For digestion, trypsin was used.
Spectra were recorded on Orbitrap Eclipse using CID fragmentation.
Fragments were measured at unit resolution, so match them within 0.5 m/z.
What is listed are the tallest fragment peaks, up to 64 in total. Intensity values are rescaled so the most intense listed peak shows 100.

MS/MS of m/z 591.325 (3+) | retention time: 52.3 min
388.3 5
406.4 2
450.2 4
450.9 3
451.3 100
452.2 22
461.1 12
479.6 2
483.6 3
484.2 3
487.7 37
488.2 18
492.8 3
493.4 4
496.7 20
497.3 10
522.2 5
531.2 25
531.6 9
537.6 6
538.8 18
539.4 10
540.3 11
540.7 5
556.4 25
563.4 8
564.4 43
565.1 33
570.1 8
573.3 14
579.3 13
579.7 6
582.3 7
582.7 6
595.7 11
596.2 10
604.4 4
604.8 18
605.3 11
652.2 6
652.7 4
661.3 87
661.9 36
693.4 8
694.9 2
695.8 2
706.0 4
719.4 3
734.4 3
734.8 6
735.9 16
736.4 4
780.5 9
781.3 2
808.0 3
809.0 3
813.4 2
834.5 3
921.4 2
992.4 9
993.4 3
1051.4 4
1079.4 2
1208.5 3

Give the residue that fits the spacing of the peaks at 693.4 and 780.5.
The separation is 87.1, consistent with serine (S) at residue mass 87.0.

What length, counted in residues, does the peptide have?
11 residues in total.

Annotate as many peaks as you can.
m/z 406.4: b_1
m/z 451.3: y_1
m/z 452.2: y_1 isotope
m/z 461.1: b_6^2 or y_6-H2O^2
m/z 487.7: b_7-H2O^2
m/z 493.4: b_2
m/z 496.7: b_7^2
m/z 531.2: b_8-H2O^2
m/z 540.3: b_8^2
m/z 564.4: y_2
m/z 595.7: b_9-H2O^2
m/z 604.8: b_9^2
m/z 661.3: b_10^2
m/z 693.4: y_3
m/z 719.4: b_4
m/z 780.5: y_4
m/z 781.3: y_4 isotope
m/z 921.4: b_6
m/z 992.4: b_7
m/z 993.4: b_7 isotope
m/z 1079.4: b_8
m/z 1208.5: b_9

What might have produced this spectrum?
(+304.21)-TSPEDSASELK(+304.21)
Estimated confidence: 0.99
Next best: none found

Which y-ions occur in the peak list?
y1, y2, y3 and y4.